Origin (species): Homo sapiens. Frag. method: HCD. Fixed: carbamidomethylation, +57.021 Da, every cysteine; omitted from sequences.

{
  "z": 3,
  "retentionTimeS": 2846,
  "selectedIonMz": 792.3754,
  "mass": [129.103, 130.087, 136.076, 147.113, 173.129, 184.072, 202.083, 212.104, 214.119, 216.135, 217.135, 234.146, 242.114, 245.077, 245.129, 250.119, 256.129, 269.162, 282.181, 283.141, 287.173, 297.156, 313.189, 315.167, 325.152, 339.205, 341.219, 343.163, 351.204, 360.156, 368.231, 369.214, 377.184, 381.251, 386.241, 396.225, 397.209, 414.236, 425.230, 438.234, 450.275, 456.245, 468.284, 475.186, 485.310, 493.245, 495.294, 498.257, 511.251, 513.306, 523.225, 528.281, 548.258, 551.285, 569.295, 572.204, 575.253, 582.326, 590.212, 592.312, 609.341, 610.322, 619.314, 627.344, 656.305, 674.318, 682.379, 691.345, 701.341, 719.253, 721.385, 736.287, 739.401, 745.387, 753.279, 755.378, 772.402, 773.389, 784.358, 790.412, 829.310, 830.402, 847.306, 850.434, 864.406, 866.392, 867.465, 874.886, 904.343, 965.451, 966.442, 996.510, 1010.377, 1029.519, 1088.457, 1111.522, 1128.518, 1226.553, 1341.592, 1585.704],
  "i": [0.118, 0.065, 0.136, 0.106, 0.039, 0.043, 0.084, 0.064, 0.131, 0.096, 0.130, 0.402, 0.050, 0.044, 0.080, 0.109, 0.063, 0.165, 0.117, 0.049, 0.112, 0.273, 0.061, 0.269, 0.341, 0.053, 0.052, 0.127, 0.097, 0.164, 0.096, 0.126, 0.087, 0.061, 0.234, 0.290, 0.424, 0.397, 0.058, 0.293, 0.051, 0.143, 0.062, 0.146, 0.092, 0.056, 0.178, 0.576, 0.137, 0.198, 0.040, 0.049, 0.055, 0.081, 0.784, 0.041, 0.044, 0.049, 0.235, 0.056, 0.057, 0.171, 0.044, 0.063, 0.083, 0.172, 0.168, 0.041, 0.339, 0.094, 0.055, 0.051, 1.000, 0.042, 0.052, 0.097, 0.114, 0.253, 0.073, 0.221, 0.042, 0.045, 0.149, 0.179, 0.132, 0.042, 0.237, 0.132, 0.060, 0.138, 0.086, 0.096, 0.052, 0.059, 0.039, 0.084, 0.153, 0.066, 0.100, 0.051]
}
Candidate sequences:
* GGSLVVNYPFDDDEQGLATYSK: 99%
Mods: none
Molecular formula: C105H155N25O38
Observed mass: 2374.104 Da
Peak identities: y1-H2O at 129.10 | y1-NH3 at 130.09 | imm Y at 136.08 | y1 at 147.11 | b3-H2O at 184.07 | b3 at 202.08 | int. VN at 214.12 | y2-H2O at 216.14 | int. PF-CO at 217.14 | y2 at 234.15 | int. DE at 245.08 | int. PF at 245.13 | a4 at 287.17 | b4-H2O at 297.16 | int. VVN at 313.19 | b4 at 315.17 | int. PFD at 360.16 | int. VNY at 377.18 | a5 at 386.24 | b5-H2O at 396.23 | y3 at 397.21 | b5 at 414.24 | y8-H2O^2 at 425.23 | int. PFDD at 475.19 | a6 at 485.31 | b6-H2O at 495.29 | y4 at 498.26 | b6 at 513.31 | int. YPFD at 523.23 | y5-H2O at 551.29 | y5 at 569.30 | int. PFDDD at 590.21 | b7-H2O at 609.34 | b7-NH3 at 610.32 | b7 at 627.34 | y6 at 682.38 | int. PFDDDE at 719.25 | y7-H2O at 721.39 | y7 at 739.40 | b8-H2O at 772.40 | b8-NH3 at 773.39 | y14-H2O^2 at 784.36 | b8 at 790.41 | y8-NH3 at 850.43 | y8 at 867.47 | y15^2 at 874.89 | y9 at 996.51 | y10 at 1111.52 | y11 at 1226.55 | y12 at 1341.59 | y14 at 1585.70